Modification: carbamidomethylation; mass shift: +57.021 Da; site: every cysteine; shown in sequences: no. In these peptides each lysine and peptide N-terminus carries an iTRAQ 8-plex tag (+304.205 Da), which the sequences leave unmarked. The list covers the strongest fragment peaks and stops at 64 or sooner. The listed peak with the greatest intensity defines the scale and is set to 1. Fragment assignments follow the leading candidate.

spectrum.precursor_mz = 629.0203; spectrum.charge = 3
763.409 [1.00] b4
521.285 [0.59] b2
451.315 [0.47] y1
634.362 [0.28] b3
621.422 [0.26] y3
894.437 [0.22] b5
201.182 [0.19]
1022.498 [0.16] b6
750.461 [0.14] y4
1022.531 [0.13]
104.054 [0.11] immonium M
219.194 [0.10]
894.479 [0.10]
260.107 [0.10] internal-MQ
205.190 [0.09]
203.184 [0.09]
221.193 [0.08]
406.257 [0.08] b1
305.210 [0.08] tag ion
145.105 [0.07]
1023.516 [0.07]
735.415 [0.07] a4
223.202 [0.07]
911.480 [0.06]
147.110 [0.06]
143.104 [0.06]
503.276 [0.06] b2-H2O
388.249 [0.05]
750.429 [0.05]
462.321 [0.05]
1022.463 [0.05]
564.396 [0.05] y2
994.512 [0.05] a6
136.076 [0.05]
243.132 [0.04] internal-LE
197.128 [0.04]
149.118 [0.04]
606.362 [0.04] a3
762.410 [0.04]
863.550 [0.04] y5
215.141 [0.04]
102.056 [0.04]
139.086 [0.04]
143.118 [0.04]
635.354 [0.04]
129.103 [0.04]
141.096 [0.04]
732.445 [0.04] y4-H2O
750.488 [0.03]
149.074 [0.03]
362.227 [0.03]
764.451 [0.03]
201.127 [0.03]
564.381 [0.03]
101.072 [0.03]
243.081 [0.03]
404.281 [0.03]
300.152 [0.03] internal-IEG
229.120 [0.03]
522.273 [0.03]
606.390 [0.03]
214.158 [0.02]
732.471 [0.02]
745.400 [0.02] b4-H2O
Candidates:
- TDLEMQIEGLK - 0.99
Theoretical neutral mass: 1884.0488 Da; Precursor error: -5.1 ppm; Intensity explained: 64%; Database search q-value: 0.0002; Protein: Keratin, type I cytoskeletal 16 (KRT16, P08779); Residues: 235-245; Precursor neutral mass: 1884.039 Da; Order taken from the database: none

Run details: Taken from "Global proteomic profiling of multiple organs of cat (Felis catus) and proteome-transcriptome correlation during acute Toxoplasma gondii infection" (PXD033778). This sample is of Felis catus origin. Recorded for this sample: time: 7 days post-infection. Protein cleavage by trypsin. The data come from TripleTOF 5600.